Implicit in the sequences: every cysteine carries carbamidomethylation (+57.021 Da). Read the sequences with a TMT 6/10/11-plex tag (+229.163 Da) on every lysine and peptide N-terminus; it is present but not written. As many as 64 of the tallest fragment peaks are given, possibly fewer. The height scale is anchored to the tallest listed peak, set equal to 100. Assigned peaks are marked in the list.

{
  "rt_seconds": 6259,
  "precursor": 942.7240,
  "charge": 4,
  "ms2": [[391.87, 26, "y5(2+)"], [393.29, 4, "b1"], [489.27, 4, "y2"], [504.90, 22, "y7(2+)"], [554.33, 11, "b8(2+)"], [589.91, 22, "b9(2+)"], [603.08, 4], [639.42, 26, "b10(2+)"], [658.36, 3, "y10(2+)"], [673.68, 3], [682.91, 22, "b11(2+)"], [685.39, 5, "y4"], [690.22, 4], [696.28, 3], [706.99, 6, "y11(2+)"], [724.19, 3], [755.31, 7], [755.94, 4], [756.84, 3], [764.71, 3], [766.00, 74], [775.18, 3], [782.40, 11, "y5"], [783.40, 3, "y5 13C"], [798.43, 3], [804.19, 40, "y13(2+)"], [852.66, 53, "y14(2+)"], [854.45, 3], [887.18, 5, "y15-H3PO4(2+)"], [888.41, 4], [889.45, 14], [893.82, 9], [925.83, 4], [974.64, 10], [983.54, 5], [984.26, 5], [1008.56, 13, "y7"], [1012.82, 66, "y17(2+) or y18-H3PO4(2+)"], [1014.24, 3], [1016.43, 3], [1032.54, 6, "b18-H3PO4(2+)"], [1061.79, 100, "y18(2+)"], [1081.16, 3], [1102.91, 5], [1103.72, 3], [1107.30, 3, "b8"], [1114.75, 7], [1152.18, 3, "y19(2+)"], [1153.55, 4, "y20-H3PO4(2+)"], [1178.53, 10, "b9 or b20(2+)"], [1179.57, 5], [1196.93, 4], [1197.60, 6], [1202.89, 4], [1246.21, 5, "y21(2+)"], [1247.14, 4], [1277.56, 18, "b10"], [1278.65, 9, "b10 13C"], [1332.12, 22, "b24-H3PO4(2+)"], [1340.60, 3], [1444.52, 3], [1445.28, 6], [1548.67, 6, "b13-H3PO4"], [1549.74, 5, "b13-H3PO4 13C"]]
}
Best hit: YPLCSADAAVSTT[+79.9663]PPGS[+79.9663]PPPPPPLPEPPVLK 70%; alternatively YPLCSADAAVST[+79.9663]TPPGS[+79.9663]PPPPPPLPEPPVLK 15%; alternatively YPLCSADAAVS[+79.9663]TTPPGS[+79.9663]PPPPPPLPEPPVLK 10%
These differ only in where the modification sits.
Protein match: Death-inducer obliterator 1 (DIDO1, Q9BTC0); Residues: 1244-1274; Protein's organism: Homo sapiens; Neutral mass: 3766.867 Da

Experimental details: Taxon: Homo sapiens. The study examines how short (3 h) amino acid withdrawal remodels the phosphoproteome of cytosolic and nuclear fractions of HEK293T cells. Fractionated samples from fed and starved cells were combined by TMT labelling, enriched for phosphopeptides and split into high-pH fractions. Experimental condition: strain: HEK293T; material: cells; extract: phosphopeptide enrichment (Fe-NTA); fraction: 6. The protein sample was treated with trypsin for digestion. The peptide ions were fragmented by CID; the mass spectrometer was Orbitrap Fusion Lumos. Low-resolution MS/MS; allow 0.5 m/z on fragment masses.